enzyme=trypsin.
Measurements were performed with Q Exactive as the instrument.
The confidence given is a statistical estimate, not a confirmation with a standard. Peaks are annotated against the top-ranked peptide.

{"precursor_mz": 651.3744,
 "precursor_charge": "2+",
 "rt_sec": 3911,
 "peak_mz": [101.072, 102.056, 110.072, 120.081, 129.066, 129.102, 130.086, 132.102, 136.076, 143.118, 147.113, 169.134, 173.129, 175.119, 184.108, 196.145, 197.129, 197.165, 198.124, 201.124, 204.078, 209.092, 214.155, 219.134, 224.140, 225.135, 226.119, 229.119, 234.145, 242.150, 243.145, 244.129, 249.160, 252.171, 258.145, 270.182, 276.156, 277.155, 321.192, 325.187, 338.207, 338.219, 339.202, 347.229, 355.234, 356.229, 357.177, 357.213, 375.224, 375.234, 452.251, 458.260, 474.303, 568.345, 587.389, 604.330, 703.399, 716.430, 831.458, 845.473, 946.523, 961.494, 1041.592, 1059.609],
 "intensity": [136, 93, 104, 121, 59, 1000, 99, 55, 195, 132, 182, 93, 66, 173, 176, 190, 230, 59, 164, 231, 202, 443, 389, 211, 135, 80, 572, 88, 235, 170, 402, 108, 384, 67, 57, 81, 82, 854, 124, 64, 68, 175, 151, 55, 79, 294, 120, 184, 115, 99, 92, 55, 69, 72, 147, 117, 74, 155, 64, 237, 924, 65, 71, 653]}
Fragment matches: imm. E at 102.056, y1 at 175.119, b2-H2O at 225.135, b2-NH3 at 226.119, b2 at 243.145, b3-H2O at 338.219, b3-NH3 at 339.202, b3 at 356.229, y3 at 375.234, y4 at 474.303, y5 at 587.389, y6 at 716.430, y7 at 845.473, y8 at 946.523, y9-H2O at 1041.592, y9 at 1059.609
Sequence: NKLTEELVSIR
Confidence: 99%
Runners-up: n/a
Molecular formula: C56H100N16O19 | Matched intensity: 35% | Bond coverage: 8 of 10 | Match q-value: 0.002 | Precursor neutral mass: 1300.734 Da